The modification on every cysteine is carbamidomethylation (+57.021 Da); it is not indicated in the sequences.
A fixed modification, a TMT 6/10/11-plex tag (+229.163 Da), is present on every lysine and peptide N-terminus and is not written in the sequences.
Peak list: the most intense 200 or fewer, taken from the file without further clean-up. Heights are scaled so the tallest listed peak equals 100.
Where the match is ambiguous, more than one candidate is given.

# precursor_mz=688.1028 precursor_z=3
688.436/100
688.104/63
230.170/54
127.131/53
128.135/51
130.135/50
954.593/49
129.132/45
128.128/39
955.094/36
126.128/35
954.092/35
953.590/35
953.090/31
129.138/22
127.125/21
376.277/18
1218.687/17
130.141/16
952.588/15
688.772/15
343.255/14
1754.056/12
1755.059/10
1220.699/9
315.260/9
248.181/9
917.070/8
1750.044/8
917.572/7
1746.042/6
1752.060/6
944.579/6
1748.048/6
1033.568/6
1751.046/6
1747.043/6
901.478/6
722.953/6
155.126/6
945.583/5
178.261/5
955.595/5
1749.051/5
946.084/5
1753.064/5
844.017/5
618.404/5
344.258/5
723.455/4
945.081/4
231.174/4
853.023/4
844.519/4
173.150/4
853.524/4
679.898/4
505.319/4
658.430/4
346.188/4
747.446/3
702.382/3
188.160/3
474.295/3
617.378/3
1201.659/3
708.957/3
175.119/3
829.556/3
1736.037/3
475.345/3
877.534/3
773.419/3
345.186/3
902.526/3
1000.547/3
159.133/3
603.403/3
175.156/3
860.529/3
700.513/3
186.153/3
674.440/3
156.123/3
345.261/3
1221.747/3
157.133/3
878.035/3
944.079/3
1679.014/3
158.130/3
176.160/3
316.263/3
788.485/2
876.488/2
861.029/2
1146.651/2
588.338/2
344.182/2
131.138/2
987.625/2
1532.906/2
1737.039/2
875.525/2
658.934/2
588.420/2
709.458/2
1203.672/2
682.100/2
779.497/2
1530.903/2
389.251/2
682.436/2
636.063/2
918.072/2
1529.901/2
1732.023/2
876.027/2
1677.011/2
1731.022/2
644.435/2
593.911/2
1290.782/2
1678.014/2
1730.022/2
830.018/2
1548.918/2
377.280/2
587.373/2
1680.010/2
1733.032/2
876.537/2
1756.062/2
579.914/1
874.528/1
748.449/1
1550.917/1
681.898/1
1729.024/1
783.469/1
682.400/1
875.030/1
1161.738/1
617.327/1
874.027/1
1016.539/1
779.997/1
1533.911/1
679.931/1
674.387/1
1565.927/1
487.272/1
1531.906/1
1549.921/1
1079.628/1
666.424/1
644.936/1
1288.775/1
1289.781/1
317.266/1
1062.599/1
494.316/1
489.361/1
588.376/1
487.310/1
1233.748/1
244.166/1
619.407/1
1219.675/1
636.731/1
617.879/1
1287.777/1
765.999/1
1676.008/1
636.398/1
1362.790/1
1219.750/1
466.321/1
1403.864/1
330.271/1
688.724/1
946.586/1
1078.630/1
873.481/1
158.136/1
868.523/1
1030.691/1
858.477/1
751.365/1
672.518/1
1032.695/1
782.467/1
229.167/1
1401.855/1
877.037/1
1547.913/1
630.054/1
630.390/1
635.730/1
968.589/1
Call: LKEKEELEK (prob. 99%)
Modifications: only the fixed ones
Elemental formula: C82[13C]16H168N16[15N]4O26
Calculated monoisotopic mass: 2061.2857 Da
Precursor error: +0.4 ppm
Intensity explained: 54%
Bonds covered: 8 of 8
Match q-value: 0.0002
Protein: Eukaryotic translation initiation factor 5B (Eif5b, A0A8C2LV21)
Stretches of unproven order: none
Peak labels:
ion	m/z
precursor+++ M+1	688.436
precursor+++	688.104
intact tag	230.170
tag reporter	127.131
tag reporter	128.135
tag reporter	130.135
tag reporter	129.132
tag reporter	128.128
tag reporter	126.128
tag reporter	129.138
tag reporter	127.125
y1	376.277
tag reporter	130.141
precursor+++ M+2	688.772
b1	343.255
a1	315.260
b6++	722.953
b8++	844.017
y3	618.404
b1 M+1	344.258
b6++ M+1	723.455
intact tag M+1	231.174
b8++ M+1	844.519
y2	505.319
b5++	658.430
y4	747.446
y6++	617.378
b3	829.556
y8++	860.529
b2	700.513
a1 M+1	316.263
y5	876.488
y8++ M+1	861.029
tag reporter	131.138
b5++ M+1	658.934
precursor-H2O+++	682.100
b7++	779.497
precursor-H2O+++ M+1	682.436
b4++	593.911
y1 M+1	377.280
y4 M+1	748.449
y7++	681.898
y7++ M+1	682.400
b7++ M+1	779.997
a1 M+2	317.266
y2-H2O	487.310
y6	1233.748
y3 M+1	619.407
y6++ M+1	617.879
y7	1362.790
y5-H2O	858.477
a2	672.518

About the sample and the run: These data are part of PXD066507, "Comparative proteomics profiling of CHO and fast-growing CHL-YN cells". The sample analysed here came from Cricetulus griseus. Recorded for this sample: tmt channels: CHO-K1-IgG cells, CHL-YN-IgG cells, lung tissue (triplicates); fraction: 12. The proteins had been digested by trypsin. Which instrument and fragmentation? Orbitrap Fusion Lumos and HCD.